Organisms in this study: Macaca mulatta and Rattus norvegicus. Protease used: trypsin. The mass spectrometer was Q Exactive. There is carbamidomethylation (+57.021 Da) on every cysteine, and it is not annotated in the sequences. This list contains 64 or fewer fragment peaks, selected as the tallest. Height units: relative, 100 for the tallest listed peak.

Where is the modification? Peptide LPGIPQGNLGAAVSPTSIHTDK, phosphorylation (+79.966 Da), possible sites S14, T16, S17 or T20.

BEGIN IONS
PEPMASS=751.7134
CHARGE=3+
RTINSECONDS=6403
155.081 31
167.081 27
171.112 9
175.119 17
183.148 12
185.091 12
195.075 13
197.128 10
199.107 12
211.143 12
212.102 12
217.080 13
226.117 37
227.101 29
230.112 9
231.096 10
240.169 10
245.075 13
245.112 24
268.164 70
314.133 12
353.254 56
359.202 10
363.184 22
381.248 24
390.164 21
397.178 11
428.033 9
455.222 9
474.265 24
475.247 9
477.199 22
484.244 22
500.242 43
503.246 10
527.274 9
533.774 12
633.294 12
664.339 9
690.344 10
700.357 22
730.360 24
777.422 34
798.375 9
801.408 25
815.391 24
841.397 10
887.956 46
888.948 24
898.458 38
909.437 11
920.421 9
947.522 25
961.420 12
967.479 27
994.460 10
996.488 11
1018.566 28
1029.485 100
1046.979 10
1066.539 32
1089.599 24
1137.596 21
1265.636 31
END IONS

Position of the modification: S14. Written out: LPGIPQGNLGAAVS(ph)PTSIHTDK. y7+ at 801.408 and y8+ at 898.458 will fit S14 but will not fit T16. S14 accounts for y6+ at 700.357, y7+ at 801.408 and y8+ at 898.458, which S17 cannot do. Localization to S14 is in line with y4+ at 500.242, y7+ at 801.408 and y8+ at 898.458; localization to T20 is not.

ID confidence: 98%
Peaks accounted for:
363.18: y3+
500.24: y4+
700.36: y6+
801.41: y7+
898.46: y8+
211.14: b2+
268.16: b3+
381.25: b4+
777.42: b8+
947.52: b10+
1018.57: b11+
1089.60: b12+
996.49: b20++
245.11: y2-NH3+
967.48: y9-H3PO4+
484.24: y9-H3PO4++
1066.54: y10-H3PO4+
533.77: y10-H3PO4++
1137.60: y11-H3PO4+
1265.64: y13-H3PO4+
815.39: y16-H2O++
887.96: y18-H3PO4++
183.15: a2+
240.17: a3+
353.25: a4+
155.08: internal PG
171.11: internal GI
199.11: internal PT
217.08: internal TD
226.12: internal PQ
397.18: internal PQGN